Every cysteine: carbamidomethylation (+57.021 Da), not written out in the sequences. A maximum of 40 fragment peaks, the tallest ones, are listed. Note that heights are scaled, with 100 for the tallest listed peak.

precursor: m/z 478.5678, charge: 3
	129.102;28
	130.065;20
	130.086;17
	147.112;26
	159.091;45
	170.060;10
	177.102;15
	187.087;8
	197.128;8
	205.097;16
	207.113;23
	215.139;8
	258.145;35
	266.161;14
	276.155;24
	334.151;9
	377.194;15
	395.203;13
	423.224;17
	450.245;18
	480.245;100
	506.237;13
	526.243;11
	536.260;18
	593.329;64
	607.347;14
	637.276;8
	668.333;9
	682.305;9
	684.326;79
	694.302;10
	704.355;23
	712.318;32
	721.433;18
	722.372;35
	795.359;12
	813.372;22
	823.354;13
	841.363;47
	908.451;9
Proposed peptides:
1. HKEMWEIGFEK	0.99
Modifications: none; Calculated mass: 1432.6809 Da; Precursor mass error: +0.5 ppm; Explained intensity: 78%; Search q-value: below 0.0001; From protein: Cytosol aminopeptidase (g.14109, A0A1B6FE83); Protein positions: 195-205; Observed mass: 1432.682 Da
Marked peaks:
129.102 y1-H2O
130.086 y1-NH3
147.112 y1
159.091 immonium W
177.102 int GF-CO
205.097 int GF
258.145 y2-H2O
266.161 b2
276.155 y2
377.194 b3-H2O
395.203 b3
423.224 y3
480.245 y4
506.237 b8²⁺
526.243 b4
593.329 y5
684.326 a5
704.355 y6-H2O
712.318 b5
722.372 y6
813.372 a6
823.354 b6-H2O
841.363 b6
908.451 y7

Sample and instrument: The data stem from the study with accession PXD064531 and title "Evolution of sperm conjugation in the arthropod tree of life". Sample details: organism: Cuerna striata; material: spermatostyles (pooled from several males); extract: SDS-PAGE gel slice, in-gel tryptic digest; fraction: gel slice 2. The protease used was trypsin. For these measurements the instrument was Orbitrap Fusion Lumos.